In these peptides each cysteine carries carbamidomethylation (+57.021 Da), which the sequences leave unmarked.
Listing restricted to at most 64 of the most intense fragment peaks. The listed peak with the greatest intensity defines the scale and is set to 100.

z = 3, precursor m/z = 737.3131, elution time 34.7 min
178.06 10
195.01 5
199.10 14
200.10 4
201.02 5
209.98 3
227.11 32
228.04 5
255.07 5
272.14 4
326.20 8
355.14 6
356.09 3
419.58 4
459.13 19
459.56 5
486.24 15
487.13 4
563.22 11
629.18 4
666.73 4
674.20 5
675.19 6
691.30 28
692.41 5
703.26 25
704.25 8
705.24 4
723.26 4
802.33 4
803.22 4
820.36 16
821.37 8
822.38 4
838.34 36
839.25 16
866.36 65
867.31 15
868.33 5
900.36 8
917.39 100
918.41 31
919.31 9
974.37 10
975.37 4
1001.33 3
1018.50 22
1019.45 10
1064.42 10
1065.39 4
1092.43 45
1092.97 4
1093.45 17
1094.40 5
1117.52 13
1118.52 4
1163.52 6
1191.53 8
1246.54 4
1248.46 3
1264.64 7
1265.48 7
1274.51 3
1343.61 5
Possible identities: {"DRVDCGYPEVTPEQCNNR at M+1": 0.60, "DRVDCGYPEVTPEQ[Deamidated]CNNR": 0.15, "other": 0.25}
The extra dalton could be deamidation or an isotope peak.
Neutral mass: 2208.917 Da (M+1 peak)
Explained peaks (best match):
m/z 917.39: y7
m/z 866.36: b7
m/z 1092.43: b9
m/z 838.34: a7
m/z 918.41: y7 isotope
m/z 691.30: y5
m/z 703.26: b6
m/z 1018.50: y8
m/z 459.13: y7(2+)
m/z 820.36: y6
m/z 486.24: b4
m/z 867.31: b7 isotope
m/z 1117.52: y9
m/z 563.22: y4
m/z 1064.42: a9
m/z 1019.45: y8 isotope
m/z 900.36: y7-NH3
m/z 821.37: y6 isotope
m/z 704.25: b6 isotope
m/z 1191.53: b10
m/z 1343.61: y11
m/z 255.07: b2-NH3
m/z 692.41: y5 isotope
m/z 674.20: y5-NH3
m/z 1118.52: y9 isotope
m/z 487.13: b4 isotope
m/z 802.33: y6-H2O
m/z 629.18: b5-NH3
m/z 1246.54: y10
m/z 1001.33: y8-NH3
m/z 1274.51: b11-H2O

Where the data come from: The peptides come from proteins digested with trypsin. Acquired with HCD fragmentation. Low-resolution MS/MS; allow 0.5 m/z on fragment masses.